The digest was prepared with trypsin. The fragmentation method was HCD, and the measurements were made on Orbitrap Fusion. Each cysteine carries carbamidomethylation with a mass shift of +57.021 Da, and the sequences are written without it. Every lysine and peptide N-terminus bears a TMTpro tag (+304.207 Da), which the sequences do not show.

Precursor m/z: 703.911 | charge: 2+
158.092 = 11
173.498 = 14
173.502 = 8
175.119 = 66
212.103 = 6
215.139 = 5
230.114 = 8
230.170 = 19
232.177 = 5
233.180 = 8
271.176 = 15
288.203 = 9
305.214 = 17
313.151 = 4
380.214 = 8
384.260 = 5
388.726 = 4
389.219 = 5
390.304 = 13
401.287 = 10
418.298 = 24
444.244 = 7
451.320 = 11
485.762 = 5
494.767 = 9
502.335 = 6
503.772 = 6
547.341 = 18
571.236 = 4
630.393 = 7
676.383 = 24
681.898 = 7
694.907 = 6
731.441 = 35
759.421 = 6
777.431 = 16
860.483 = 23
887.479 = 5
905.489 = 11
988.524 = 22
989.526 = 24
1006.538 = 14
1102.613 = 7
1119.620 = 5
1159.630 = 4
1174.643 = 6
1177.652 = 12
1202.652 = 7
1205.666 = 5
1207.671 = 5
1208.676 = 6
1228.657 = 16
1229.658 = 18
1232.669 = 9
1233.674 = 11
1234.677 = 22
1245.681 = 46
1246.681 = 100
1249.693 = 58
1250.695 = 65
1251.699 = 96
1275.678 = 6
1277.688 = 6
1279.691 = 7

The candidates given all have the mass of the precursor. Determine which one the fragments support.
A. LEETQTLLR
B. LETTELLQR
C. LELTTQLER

A fits best. Count of matched b and y ions: 15 for A, 6 for B and 5 for C.

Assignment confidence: 99%
Marked peaks: 158.09 -> y1-NH3+; 175.12 -> y1+; 271.18 -> y2-NH3+; 288.20 -> y2+; 305.21 -> whole tag; 384.26 -> y3-NH3+; 390.30 -> a1+; 401.29 -> y3+; 418.30 -> b1+; 444.24 -> internal TQTL; 502.34 -> y4+; 547.34 -> b2+; 630.39 -> y5+; 676.38 -> b3+; 694.91 -> p-H2O++; 731.44 -> y6+; 759.42 -> b4-H2O+; 777.43 -> b4+; 860.48 -> y7+; 887.48 -> b5-H2O+; 905.49 -> b5+; 988.52 -> b6-H2O+; 989.53 -> y8+; 1006.54 -> b6+; 1119.62 -> b7+